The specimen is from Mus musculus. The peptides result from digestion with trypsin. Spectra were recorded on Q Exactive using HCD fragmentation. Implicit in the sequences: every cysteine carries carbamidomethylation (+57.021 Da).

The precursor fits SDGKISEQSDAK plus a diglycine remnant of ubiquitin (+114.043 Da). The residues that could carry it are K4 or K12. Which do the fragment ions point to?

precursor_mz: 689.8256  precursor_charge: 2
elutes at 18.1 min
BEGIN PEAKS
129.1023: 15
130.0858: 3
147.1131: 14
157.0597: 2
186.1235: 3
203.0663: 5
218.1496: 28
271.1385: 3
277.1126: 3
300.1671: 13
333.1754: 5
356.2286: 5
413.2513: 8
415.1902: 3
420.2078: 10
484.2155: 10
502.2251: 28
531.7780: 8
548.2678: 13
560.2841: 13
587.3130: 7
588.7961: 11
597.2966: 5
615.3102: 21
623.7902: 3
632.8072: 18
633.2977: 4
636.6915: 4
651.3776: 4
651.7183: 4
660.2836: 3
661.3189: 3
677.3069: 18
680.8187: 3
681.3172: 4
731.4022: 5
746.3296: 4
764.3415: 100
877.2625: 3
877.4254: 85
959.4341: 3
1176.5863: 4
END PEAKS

y(2)+ at 218.1496, y(7)+ at 764.3415 and y(8)+ at 877.4254 will fit K4 but will not fit K12. Modification site K4, peptide SDGK[GG]ISEQSDAK.

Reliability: secure
Assigned peaks: 129.1023 y(1)-H2O+; 130.0858 y(1)-NH3+; 147.1131 y(1)+; 203.0663 b(2)+; 218.1496 y(2)+; 300.1671 int GK[GG]; 333.1754 y(3)+; 356.2286 int K[GG]I; 413.2513 int GK[GG]I; 415.1902 int DGK[GG]; 420.2078 y(4)+; 484.2155 b(4)-H2O+; 502.2251 b(4)+; 548.2678 y(5)+; 560.2841 y(9)++; 587.3130 a(5)+; 588.7961 y(10)++; 597.2966 b(5)-H2O+; 615.3102 b(5)+; 660.2836 y(6)-NH3+; 677.3069 y(6)+; 680.8187 parent-H2O++; 681.3172 parent-NH3++; 746.3296 y(7)-H2O+; 764.3415 y(7)+; 877.4254 y(8)+; 959.4341 b(8)+; 1176.5863 y(10)+